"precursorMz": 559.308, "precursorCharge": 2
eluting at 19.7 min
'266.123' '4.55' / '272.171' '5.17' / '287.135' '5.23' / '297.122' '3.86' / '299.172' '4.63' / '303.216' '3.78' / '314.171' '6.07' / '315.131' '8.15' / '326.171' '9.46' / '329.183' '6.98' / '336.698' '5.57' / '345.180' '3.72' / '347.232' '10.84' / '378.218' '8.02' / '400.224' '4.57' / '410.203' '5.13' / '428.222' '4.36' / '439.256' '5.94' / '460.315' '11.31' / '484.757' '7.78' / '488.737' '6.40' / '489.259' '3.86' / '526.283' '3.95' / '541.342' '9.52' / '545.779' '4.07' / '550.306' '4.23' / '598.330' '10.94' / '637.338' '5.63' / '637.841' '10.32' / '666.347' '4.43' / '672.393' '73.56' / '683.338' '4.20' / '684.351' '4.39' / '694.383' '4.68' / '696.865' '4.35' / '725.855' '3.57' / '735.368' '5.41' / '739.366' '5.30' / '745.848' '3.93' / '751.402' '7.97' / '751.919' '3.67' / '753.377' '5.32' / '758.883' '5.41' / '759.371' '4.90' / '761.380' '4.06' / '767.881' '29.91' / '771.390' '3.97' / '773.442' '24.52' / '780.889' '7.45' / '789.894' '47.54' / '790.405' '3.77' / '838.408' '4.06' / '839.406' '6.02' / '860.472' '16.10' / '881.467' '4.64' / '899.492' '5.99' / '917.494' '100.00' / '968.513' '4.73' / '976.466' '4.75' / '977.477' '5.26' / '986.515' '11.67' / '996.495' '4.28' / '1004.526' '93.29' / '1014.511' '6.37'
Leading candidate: LSGSTPDLLSK
Match probability: 99%
Also possible: nothing close
Chemical formula: C48H84N12O18; Monoisotopic mass: 1116.6027 Da; Bonds covered: 7 of 10; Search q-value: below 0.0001; Protein: ABC1 domain protein (MXAN_0725, Q1DED0); Residues: 40-50; Protein's organism: Myxococcus xanthus; Measured neutral mass: 1116.601 Da; Stretches of unproven order: P6-D7, L9-K11
Peak assignments:
y3+: 347.23
y4+: 460.32
y6+: 672.39
y6++: 336.70
y7+: 773.44
y8+: 860.47
y9+: 917.49
y10+: 1004.53
b4+: 345.18
b8+: 771.39
y7-H2O++: 378.22
y9-H2O+: 899.49
y10-H2O+: 986.52
b8-H2O+: 753.38
parent-H2O++: 550.31
internal-PDL: 326.17
internal-PDLL: 439.26

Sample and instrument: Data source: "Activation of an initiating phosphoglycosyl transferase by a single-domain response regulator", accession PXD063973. The biological source of the sample is Myxococcus xanthus DK 1622. Experimental condition: strain: DK1622 background; material: cells. Digestion was done with trypsin. The spectra come from Orbitrap Exploris 480, and fragmentation was by HCD.